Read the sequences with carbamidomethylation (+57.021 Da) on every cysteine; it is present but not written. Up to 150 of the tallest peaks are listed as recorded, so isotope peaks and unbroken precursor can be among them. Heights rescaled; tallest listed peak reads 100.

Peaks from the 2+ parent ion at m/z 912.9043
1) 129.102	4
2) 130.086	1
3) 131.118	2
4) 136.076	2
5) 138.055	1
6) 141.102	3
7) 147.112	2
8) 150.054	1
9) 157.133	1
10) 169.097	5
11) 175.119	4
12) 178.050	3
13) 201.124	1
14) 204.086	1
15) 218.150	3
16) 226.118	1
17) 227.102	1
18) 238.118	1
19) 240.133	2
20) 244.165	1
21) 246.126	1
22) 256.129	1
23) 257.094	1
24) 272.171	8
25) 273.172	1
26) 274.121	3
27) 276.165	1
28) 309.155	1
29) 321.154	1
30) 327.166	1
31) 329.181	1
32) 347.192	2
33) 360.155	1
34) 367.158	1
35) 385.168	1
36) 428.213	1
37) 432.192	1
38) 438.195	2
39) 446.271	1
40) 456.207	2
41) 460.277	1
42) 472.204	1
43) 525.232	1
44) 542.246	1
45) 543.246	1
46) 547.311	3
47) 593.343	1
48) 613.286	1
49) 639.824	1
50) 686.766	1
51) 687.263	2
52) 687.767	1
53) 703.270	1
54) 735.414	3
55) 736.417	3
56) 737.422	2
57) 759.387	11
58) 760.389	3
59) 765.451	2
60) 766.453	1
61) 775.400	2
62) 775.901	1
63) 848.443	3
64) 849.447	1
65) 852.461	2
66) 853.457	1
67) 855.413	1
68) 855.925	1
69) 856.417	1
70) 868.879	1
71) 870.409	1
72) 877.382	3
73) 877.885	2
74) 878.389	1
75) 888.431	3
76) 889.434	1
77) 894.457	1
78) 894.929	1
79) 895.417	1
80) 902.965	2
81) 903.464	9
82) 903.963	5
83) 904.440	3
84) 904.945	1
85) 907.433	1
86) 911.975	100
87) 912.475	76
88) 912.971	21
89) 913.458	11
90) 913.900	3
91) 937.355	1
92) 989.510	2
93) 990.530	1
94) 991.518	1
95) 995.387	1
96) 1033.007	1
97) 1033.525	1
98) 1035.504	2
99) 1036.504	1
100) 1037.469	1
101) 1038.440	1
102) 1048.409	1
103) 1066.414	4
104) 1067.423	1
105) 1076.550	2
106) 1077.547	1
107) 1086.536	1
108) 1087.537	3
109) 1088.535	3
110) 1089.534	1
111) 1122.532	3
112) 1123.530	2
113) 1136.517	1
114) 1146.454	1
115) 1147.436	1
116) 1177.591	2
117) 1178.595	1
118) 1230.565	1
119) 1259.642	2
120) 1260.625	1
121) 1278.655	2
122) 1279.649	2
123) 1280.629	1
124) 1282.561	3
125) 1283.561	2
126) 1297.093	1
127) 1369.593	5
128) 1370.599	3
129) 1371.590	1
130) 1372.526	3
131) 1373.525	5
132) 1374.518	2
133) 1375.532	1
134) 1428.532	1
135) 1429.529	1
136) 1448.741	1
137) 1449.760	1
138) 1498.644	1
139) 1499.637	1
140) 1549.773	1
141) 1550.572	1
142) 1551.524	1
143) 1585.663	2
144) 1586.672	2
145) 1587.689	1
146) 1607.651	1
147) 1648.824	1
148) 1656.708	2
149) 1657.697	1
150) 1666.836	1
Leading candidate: APASESCSFEPDSLEAK, 0.99
Modified residues: only the fixed ones
Chemical formula: C76H117N19O31S
Theoretical neutral mass: 1823.7884 Da
Mass error: +3.1 ppm
Intensity explained: 23%
Cleavages seen: 15 of 16
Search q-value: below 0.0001
Neutral mass: 1823.794 Da
Order taken from the database: P11-D12
Labelled peaks: 147.112 (y1) | 218.150 (y2) | 347.192 (y3) | 460.277 (y4) | 547.311 (y5) | 759.387 (y7) | 888.431 (y8) | 1035.504 (y9) | 1122.532 (y10) | 1282.561 (y11) | 1369.593 (y12) | 1498.644 (y13) | 1585.663 (y14) | 1656.708 (y15) | 877.382 (y16++) | 169.097 (b2) | 240.133 (b3) | 327.166 (b4) | 456.207 (b5) | 703.270 (b7) | 1066.414 (b10) | 1607.651 (b15) | 129.102 (y1-H2O) | 130.086 (y1-NH3) | 201.124 (y2-NH3) | 329.181 (y3-H2O) | 309.155 (b4-H2O) | 438.195 (b5-H2O) | 525.232 (b6-H2O) | 1048.409 (b10-H2O) | 141.102 (a2) | 428.213 (a5) | 238.118 (int. PAS-H2O) | 256.129 (int. PAS) | 472.204 (int. PASES) | 542.246 (int. PDSLE) | 613.286 (int. PDSLEA) | 543.246 (int. PDSLE isotope) | 760.389 (y7 isotope) | 877.885 (y16++ isotope) | 878.389 (y16++ 2nd isotope) | 889.434 (y8 isotope) | 1036.504 (y9 isotope) | 1067.423 (b10 isotope) | 1123.530 (y10 isotope) | 1283.561 (y11 isotope) | 1370.599 (y12 isotope) | 1499.637 (y13 isotope) | 1586.672 (y14 isotope) | 1587.689 (y14 2nd isotope)
Likely also present: ICTGLTTSHSTAFGITR [z=2] - 175.119 (y1) | 274.121 (b2) | 276.165 (y2) | 432.192 (b4) | 446.271 (y4) | 593.343 (y5) | 852.461 (y8) | 989.510 (y9) | 1076.550 (y10) | 1177.591 (y11) | 1448.741 (y14)

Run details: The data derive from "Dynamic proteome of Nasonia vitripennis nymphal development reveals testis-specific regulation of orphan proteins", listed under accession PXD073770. Sample source (organism): Nasonia vitripennis. The proteins underwent trypsin digestion. These spectra were measured on Q Exactive HF.